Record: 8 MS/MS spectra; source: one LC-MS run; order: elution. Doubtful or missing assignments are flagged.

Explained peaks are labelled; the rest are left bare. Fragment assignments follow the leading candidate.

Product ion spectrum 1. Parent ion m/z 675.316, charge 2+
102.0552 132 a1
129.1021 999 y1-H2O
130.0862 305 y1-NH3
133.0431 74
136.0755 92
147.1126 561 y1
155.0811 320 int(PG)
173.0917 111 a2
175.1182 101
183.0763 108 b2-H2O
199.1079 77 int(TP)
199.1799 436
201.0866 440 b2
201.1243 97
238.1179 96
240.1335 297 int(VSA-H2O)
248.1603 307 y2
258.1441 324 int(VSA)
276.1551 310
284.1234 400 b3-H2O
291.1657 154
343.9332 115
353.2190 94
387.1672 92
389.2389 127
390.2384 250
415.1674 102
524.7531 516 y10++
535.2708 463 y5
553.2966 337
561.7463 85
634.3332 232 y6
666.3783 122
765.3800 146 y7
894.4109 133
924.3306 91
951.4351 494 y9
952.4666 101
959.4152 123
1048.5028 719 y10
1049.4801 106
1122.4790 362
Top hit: EATPGEMVSAETK (confidence 99%)
Modified residues: none
Explained intensity: 66%
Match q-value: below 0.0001
Observed mass: 1348.617 Da
Residues whose order the peaks leave open: E1-A2, G5-E6, S9-E11

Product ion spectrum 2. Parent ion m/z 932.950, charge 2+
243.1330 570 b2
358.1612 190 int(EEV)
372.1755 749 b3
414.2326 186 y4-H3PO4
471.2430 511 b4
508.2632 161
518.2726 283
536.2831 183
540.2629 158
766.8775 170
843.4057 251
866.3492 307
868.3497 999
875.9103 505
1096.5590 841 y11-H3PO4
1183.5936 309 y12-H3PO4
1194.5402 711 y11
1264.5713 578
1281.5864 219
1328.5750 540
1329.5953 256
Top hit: IEEVLSPEGSPSKS[Phospho]PTK (confidence 60%); or IEEVLSPEGSPSKSPT[Phospho]K (confidence 20%); or IEEVLSPEGSPS[Phospho]KSPTK (confidence 5%)
The doubt is over which residue is modified.
Observed mass: 1863.885 Da

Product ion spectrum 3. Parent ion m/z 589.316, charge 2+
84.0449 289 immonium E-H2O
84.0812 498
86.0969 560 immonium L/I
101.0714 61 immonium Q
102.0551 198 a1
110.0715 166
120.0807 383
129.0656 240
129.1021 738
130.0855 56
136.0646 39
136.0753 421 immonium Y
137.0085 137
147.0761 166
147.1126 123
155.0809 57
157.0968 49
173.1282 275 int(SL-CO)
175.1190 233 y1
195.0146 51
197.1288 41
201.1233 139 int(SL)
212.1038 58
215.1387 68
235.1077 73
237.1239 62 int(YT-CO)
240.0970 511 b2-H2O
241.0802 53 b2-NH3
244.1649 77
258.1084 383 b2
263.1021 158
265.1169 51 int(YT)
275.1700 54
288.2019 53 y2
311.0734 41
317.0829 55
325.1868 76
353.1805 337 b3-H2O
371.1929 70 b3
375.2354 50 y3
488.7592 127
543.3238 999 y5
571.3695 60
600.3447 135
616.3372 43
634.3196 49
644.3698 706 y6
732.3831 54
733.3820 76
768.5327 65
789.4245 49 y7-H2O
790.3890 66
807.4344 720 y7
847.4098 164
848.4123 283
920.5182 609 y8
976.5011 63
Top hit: EQLYTPASLR (confidence 99%)
Modified residues: none
Explained intensity: 60%
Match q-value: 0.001
Observed mass: 1176.617 Da
Residues whose order the peaks leave open: E1-Q2, P6-A7

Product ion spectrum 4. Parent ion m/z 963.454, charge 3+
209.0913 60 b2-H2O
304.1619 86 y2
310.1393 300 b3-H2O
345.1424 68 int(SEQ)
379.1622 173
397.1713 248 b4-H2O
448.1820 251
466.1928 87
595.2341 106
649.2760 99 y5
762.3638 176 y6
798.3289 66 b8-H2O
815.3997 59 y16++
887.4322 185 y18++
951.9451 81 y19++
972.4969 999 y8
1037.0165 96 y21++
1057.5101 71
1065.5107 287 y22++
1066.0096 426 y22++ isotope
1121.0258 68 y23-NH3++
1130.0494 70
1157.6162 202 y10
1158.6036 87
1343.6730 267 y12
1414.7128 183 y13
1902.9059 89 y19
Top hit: EPTSSEQGGLEGSGSAAGEGKPILSEEER (confidence 90%)
Modified residues: none
Explained intensity: 83%
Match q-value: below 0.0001
Observed mass: 2887.340 Da
Residues whose order the peaks leave open: E1-Q7, G9-L10, G12-S13, G14-A16, G18-E19, G20-K21, P22-I23, S25-E27, E28-R29

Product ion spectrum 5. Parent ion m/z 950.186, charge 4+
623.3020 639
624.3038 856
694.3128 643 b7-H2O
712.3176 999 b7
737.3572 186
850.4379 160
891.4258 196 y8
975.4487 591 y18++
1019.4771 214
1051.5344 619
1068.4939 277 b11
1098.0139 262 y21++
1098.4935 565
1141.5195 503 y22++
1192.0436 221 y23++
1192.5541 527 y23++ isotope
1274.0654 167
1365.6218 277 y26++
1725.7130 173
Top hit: GEHSSTLPASTPSYTSGTSPTSLSSLEEDSDSSPSRR (confidence 60%)
Observed mass: 3796.715 Da

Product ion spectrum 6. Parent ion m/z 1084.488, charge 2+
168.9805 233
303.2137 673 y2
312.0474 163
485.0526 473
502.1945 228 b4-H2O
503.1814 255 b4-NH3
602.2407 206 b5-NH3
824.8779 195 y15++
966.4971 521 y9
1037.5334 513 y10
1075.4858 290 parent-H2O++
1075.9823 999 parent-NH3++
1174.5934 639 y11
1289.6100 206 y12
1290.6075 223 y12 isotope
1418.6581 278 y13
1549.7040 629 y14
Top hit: QEFDVMEDHAGTYGLGDRK (confidence 90%)
Modified residues: none
Explained intensity: 87%
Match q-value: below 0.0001
Observed mass: 2166.961 Da
Residues whose order the peaks leave open: Q1-D4, G11-D17, R18-K19

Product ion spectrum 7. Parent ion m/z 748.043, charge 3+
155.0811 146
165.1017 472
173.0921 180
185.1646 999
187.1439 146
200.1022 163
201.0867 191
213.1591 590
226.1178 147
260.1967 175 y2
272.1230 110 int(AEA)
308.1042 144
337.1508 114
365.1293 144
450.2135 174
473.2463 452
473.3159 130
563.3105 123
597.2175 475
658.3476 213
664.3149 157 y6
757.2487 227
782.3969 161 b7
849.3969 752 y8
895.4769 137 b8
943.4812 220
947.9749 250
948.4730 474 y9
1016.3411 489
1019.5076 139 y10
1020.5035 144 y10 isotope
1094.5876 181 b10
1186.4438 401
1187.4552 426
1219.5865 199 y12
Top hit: SRTPGPWLQAEAVGQSSDDIK (confidence 90%)
Modified residues: none
Explained intensity: 27%
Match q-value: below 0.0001
Protein match: WAS/WASL interacting protein family member 3 (WIPF3, A0A1D5RB54)
Observed mass: 2241.107 Da
Residues whose order the peaks leave open: S1-W7, G14-Q15, S16-D19, I20-K21

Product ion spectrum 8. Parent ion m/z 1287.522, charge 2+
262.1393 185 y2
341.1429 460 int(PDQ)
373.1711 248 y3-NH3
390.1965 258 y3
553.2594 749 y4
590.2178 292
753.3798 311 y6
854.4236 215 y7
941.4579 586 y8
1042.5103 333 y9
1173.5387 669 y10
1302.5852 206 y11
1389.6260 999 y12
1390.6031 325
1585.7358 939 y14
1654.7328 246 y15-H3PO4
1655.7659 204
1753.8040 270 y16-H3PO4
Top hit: QSS[Phospho]PDQVS[Phospho]PVSEMTSTSLYQDK (confidence 75%); or QS[Phospho]SPDQVS[Phospho]PVSEMTSTSLYQDK (confidence 20%)
The doubt is over which residue is modified.
Observed mass: 2573.029 Da

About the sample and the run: Species listed for the study: Macaca mulatta and Rattus norvegicus. The study develops an antibody-free, single-shot LC-MS/MS method to profile phosphorylation across the whole heat-stable tau protein, first in young versus aged rat frontal cortex and then in rhesus macaque prefrontal cortex. Macaques of different ages, young (<18 years) and aged (>18 years), including an aged animal with known low tau phosphorylation, were analysed. Each sample was run as total lysate and after TiO2 phosphopeptide enrichment, using either DTT or TCEP reduction. Sample conditions: material: dorsolateral prefrontal cortex; time: 7 years of age; age group: young; extract: heat-stable fraction, total lysate (unenriched). Protease used: trypsin. Instrument = Q Exactive.